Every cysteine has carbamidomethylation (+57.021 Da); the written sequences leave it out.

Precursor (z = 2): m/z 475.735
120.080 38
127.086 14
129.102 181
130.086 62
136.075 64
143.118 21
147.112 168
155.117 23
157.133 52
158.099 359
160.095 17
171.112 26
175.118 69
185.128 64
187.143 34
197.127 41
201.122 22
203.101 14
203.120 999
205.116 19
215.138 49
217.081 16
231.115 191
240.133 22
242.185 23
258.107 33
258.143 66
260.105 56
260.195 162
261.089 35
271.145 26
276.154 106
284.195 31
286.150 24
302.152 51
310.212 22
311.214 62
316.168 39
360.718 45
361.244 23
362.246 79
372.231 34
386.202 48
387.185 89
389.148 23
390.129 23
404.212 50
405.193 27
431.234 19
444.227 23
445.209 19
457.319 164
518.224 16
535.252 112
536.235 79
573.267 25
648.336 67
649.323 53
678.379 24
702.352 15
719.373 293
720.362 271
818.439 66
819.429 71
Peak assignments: 147.112 -> y1, 276.154 -> y2, 404.212 -> y3, 535.252 -> y4, 648.336 -> y5, 719.373 -> y6, 818.439 -> y7, 231.115 -> b2, 302.152 -> b3, 129.102 -> y1-18, 130.086 -> y1-17, 258.143 -> y2-18, 386.202 -> y3-18, 387.185 -> y3-17, 518.224 -> y4-17, 702.352 -> y6-17, 203.120 -> a2, 143.118 -> internal VA-28, 157.133 -> internal AL-28, 171.112 -> internal VA, 185.128 -> internal AL, 258.107 -> internal QE, 260.105 -> internal MQ, 284.195 -> internal VAL, 316.168 -> internal ALM, 389.148 -> internal MQE, 444.227 -> internal ALMQ
Assignment: MVALMQEK with an M+1 precursor - 55%; alternatively MVALMQ[Deamidated]EK - 15%
A deamidated peptide is hard to tell from a heavier isotope of the unmodified one.
Observed mass: 949.455 Da (M+1 peak)

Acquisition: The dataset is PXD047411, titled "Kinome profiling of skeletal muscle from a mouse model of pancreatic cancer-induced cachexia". The sample was prepared from Mus musculus. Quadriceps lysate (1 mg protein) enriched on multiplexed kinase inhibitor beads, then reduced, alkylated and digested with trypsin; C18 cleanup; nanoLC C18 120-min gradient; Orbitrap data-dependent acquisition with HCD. Conditions of this sample: strain: C57BL/6J; material: quadriceps muscle; extract: multiplexed kinase inhibitor bead enrichment. Proteins were digested with trypsin. Fragmentation was carried out by HCD, with Q Exactive HF as the instrument.